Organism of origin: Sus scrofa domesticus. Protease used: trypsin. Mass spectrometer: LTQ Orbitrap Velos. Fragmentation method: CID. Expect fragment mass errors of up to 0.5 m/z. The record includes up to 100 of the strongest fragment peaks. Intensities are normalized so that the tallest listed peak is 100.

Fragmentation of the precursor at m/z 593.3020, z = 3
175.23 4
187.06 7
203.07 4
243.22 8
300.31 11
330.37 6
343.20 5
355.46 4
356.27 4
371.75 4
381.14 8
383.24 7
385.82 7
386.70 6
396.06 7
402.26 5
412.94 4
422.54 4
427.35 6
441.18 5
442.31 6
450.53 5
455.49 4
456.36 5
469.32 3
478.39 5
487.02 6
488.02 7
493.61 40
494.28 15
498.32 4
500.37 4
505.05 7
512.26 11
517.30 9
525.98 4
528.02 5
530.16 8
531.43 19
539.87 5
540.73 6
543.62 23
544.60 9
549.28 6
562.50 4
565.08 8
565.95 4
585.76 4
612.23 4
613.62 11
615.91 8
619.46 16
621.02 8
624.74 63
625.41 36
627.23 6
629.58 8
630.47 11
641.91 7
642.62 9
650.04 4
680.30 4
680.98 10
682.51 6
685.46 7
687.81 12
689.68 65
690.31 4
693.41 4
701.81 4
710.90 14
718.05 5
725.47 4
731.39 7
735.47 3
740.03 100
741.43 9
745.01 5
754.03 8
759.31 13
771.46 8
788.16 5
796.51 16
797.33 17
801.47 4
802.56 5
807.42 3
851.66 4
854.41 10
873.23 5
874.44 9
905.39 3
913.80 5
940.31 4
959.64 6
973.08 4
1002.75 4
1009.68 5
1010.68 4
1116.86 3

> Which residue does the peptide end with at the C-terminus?
It is arginine (R).

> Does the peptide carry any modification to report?
Nope.

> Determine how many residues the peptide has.
Number of residues: 15.

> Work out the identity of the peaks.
{"y1": 175.23, "y3": 343.20, "y6": 771.46, "y9(2+)": 543.62, "y10(2+)": 624.74, "y11(2+)": 689.68, "y12(2+)": 740.03, "y13(2+)": 796.51, "y13(3+)": 531.43, "y14(2+)": 854.41, "b2": 187.06, "b3": 300.31, "b5": 530.16, "b6": 693.41, "b13(2+)": 754.03, "b4-18": 383.24, "b5-18": 512.26, "y8(2+) or y12(3+)": 493.61}

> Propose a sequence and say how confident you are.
{"ADLTEYVSQHYKAPR": 0.99}

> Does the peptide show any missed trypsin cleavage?
Yes: after K12 (1 in all).

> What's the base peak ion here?
The peak at m/z 740.03 is assigned to y12(2+), which represents the last 12 residues (TEYVSQHYKAPR), charge 2+.

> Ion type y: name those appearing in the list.
y1, y3, y6, y9, y10, y11, y12, y13 and y14.